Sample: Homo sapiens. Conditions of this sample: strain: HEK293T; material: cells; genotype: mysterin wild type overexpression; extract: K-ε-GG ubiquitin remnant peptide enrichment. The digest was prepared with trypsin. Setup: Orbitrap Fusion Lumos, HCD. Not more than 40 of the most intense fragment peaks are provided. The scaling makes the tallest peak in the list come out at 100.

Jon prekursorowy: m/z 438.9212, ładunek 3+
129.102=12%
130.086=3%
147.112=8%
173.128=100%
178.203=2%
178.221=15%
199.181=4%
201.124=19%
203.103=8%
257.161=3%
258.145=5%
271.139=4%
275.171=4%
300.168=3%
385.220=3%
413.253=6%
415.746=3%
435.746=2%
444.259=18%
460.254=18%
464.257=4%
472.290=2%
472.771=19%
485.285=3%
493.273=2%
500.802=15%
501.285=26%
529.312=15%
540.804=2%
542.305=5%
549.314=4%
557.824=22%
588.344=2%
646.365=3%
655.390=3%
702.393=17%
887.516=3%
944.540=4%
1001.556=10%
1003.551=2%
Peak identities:
  129.102 y1-H2O
  130.086 y1-NH3
  147.112 y1
  173.128 a2
  201.124 b2
  257.161 y2-H2O
  258.145 y2-NH3
  275.171 y2
  300.168 GK[GG] internal
  385.220 y3-H2O
  413.253 IGK[GG] internal
  460.254 y4
  464.257 y6-NH3 2+
  472.771 y6 2+
  485.285 K[GG]K[GG] internal
  501.285 y7 2+
  542.305 GK[GG]K[GG] internal
  549.314 y8-NH3 2+
  557.824 y8 2+
  655.390 IGK[GG]K[GG] internal
  702.393 y5
  944.540 y6
  1001.556 y7
Match: SLIGK[GG]K[GG]GQQK (90%)
Chemical formula: C55H99N19O18 | Monoisotopic mass: 1313.7415 Da | Explained intensity: 74% | Neutral mass: 1313.742 Da | Order taken from the database: S1-L2, G7-Q8